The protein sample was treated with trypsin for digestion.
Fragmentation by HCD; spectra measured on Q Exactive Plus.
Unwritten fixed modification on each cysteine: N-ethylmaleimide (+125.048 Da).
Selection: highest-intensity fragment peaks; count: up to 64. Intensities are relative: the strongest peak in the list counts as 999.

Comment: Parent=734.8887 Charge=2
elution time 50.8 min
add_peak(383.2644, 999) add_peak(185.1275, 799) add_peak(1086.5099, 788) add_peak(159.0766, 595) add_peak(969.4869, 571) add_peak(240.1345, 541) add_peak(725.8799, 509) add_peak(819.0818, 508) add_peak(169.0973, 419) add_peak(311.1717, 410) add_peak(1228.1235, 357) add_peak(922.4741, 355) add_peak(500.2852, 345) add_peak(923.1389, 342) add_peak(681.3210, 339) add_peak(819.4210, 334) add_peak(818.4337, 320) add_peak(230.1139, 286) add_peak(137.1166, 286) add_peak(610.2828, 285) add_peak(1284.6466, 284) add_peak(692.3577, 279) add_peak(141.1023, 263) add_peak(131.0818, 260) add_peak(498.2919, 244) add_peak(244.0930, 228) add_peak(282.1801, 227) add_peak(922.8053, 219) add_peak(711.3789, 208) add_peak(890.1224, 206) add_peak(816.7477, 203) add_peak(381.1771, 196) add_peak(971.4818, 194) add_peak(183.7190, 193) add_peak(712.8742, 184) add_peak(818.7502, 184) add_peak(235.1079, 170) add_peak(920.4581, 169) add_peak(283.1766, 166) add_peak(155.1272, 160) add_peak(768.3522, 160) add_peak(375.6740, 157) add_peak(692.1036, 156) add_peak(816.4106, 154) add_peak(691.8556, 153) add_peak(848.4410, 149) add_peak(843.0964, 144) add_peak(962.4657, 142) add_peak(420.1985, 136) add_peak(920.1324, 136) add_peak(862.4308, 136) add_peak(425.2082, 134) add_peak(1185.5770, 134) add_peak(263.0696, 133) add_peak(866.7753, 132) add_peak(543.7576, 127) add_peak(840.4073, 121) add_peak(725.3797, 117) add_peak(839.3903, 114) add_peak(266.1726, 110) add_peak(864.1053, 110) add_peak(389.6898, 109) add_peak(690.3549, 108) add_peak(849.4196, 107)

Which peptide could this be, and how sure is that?
SFVR[+10.0083]PSGTEDVVR[+10.0083]
Chance of being right: 99%

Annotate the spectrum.
- y1, 185.1275
- b2, 235.1079
- y3, 383.2644
- y4, 498.2919
- b4, 500.2852
- b10++, 543.7576
- precursor-H2O++, 725.8799
- y9, 969.4869
- b9, 971.4818
- b10, 1086.5099
- b11, 1185.5770
- b12, 1284.6466

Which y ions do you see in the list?
y1, y3, y4 and y9.

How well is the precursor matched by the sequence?
+3.0 ppm, based on a calculated m/z of 734.8865.